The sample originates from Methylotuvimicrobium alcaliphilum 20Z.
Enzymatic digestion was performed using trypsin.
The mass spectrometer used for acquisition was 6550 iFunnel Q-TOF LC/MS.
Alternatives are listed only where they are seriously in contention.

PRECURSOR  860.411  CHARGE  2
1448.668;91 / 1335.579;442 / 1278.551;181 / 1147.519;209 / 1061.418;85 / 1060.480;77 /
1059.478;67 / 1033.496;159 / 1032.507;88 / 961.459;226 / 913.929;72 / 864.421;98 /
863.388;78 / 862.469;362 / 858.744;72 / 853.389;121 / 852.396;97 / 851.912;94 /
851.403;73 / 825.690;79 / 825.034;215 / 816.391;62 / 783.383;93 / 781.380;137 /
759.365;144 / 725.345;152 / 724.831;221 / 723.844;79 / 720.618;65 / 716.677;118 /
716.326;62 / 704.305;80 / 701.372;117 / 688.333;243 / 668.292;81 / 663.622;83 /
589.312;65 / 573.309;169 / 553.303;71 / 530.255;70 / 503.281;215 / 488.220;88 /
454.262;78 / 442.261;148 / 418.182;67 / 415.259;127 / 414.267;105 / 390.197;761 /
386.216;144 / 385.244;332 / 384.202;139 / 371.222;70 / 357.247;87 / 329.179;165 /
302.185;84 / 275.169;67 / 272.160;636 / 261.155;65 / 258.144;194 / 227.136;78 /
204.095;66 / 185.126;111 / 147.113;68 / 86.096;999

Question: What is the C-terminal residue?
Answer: Lysine, K.

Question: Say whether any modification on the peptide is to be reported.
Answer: None.

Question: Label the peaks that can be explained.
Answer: immonium L/I 86.096 | y1 147.113 | internal-AI 185.126 | y2-NH3 258.144 | b3 272.160 | y2 275.169 | a4 357.247 | b4 385.244 | y3 390.197 | b5 442.261 | y4 503.281 | b6 573.309 | y13²⁺ 668.292 | b7 688.333 | y14-NH3²⁺ 716.326 | y14²⁺ 724.831 | b8 759.365 | y15²⁺ 781.380 | b9 816.391 | parent-H2O²⁺ 851.403 | parent-H2O²⁺ iso1 851.912 | y9 961.459 | y10 1032.507 | b11 1059.478 | b11 iso1 1060.480 | y11 1147.519 | y12 1278.551 | y13 1335.579 | y14 1448.668

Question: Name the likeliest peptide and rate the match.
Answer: SAILGMDAGDQSAIDQK
Probability correct: 99%
Runners-up: none found

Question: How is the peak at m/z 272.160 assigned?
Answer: m/z 272.160 is due to b3, that is, the first 3 residues (SAI), charge 1+.

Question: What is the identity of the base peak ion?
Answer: It is immonium L/I at m/z 86.096: the immonium ion of leucine or isoleucine.